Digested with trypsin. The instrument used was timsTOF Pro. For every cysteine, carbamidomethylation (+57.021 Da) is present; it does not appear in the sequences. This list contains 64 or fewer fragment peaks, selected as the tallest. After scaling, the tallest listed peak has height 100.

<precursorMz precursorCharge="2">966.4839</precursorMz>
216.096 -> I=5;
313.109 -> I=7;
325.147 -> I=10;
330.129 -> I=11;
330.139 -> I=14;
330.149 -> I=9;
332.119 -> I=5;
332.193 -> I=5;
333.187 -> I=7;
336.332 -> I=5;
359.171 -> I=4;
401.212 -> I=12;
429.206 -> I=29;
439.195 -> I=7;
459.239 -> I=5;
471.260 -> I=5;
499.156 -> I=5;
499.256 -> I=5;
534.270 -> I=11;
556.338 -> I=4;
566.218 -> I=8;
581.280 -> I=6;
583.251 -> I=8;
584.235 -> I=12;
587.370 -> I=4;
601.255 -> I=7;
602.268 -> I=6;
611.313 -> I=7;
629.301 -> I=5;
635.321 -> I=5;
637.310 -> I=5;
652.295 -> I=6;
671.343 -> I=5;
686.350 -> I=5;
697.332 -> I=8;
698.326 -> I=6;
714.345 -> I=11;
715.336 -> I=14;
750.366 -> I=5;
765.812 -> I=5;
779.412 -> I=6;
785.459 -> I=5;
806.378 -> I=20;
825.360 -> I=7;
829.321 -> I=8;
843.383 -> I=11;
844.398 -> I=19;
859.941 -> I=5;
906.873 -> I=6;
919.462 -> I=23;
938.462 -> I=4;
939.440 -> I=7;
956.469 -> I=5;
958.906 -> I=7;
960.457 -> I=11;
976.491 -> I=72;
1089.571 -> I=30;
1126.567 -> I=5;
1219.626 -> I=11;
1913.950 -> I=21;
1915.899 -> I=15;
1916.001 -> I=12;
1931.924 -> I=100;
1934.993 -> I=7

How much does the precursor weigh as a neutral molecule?
First m/z − 1.00728, then × 2: 1930.953 Da.

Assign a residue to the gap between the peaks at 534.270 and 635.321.
Here the gap is 101.051, a match for threonine (T) with its residue mass of 101.048.

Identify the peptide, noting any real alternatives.
SQNVGDIEIGLGNTNSWK
Conf.: 99%

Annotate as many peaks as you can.
* 216.10 = b_2+
* 313.11 = b_3-NH3+
* 330.14 = b_3+
* 333.19 = y_2+
* 401.21 = a_4+
* 429.21 = b_4+
* 534.27 = y_4+
* 583.25 = b_6-H2O+
* 584.24 = b_6-NH3+
* 601.26 = b_6+
* 635.32 = y_5+
* 686.35 = a_7+
* 714.35 = b_7+
* 806.38 = y_7+
* 825.36 = b_8-H2O+
* 843.38 = b_8+
* 919.46 = y_8+
* 938.46 = b_9-H2O+
* 939.44 = b_9-NH3+
* 956.47 = b_9+
* 976.49 = y_9+
* 1089.57 = y_10+
* 1126.57 = b_11+

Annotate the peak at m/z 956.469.
The identity of the m/z 956.469 peak is b_9+: the first 9 residues (SQNVGDIEI), charge 1+.

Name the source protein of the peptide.
Protein transport protein sec23-1 (sec231, O74873), residues 426 to 443.

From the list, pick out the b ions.
b2, b3, b4, b6, b7, b8, b9 and b11.